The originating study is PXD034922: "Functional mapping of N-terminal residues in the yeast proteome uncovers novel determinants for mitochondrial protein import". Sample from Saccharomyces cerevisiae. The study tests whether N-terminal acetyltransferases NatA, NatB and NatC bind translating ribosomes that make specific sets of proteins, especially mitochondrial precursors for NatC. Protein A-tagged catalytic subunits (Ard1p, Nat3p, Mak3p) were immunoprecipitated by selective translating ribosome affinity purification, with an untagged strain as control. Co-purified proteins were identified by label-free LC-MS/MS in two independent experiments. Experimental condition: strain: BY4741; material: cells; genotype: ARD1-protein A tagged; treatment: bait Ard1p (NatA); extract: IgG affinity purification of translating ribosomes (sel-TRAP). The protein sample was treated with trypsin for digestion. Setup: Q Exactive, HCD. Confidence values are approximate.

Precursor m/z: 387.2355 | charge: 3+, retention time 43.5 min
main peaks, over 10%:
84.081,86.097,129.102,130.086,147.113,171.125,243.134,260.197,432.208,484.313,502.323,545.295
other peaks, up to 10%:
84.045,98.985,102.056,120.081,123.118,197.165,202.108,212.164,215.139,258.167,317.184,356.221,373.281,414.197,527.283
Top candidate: KSTDLIELLK
Match probability: 0.99
Molecular formula: C52H94N12O17 | Monoisotopic mass: 1158.6860 Da | Precursor mass error: -1.1 ppm | Bond coverage: 7 of 9 | Neutral mass: 1158.685 Da | Order not shown by the fragments: K1-T3
Explained peaks: imm. L/I at 86.097; imm. K-NH3 at 84.081; y1-H2O at 129.102; y1 at 147.113; y4 at 502.323; b5 at 545.295; y2 at 260.197; b4 at 432.208; y4-H2O at 484.313; y1-NH3 at 130.086; internal-IE at 243.134; internal-IE-CO at 215.139; b5-H2O at 527.283; b4-H2O at 414.197; imm. E-H2O at 84.045; imm. E at 102.056; b3 at 317.184; internal-LIE at 356.221; y3 at 373.281